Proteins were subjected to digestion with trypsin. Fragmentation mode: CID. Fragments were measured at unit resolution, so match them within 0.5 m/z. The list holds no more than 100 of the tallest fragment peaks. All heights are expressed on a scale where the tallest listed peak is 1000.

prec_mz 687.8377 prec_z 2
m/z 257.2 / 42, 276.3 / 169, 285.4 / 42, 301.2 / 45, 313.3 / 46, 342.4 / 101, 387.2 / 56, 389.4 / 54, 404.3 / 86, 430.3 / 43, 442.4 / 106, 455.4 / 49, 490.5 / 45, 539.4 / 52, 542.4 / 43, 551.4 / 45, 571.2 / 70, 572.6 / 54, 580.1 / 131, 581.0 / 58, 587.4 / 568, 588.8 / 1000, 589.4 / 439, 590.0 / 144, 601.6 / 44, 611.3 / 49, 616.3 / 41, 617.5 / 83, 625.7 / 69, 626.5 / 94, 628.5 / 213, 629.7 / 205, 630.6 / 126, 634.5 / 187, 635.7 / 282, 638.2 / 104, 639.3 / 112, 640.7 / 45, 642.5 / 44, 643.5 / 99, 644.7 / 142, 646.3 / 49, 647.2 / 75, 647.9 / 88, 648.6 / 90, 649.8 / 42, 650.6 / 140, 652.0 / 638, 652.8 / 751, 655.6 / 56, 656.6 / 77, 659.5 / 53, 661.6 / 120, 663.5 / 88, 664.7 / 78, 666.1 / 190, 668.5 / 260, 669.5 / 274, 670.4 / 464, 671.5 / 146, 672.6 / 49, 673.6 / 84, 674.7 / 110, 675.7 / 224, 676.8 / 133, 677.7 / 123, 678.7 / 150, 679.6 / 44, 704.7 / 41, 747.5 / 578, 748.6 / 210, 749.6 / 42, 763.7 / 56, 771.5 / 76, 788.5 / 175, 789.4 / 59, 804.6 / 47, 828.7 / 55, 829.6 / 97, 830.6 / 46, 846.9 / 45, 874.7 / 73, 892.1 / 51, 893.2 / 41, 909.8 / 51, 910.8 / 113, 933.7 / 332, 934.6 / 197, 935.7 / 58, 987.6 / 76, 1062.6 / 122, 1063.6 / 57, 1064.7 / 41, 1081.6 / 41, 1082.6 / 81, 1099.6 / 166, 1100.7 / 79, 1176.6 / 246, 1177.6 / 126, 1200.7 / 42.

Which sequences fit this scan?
{"VVNEE[Carbamidomethyl]C[Carbamidomethyl]PTITR": "90%"}

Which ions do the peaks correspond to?
276.3: y(2), 313.3: b(3), 389.4: y(3), 442.4: b(4), 490.5: y(4), 587.4: y(5), 588.8: y(9)²⁺, 611.3: b(5)-NH3, 628.5: b(5), 747.5: y(6), 748.6: y(6) iso1, 771.5: b(6)-NH3, 788.5: b(6), 789.4: b(6) iso1, 933.7: y(7), 934.6: y(7) iso1, 1062.6: y(8), 1063.6: y(8) iso1, 1081.6: b(9)-H2O, 1082.6: b(9)-NH3, 1099.6: b(9), 1100.7: b(9) iso1, 1176.6: y(9), 1177.6: y(9) iso1, 1200.7: b(10)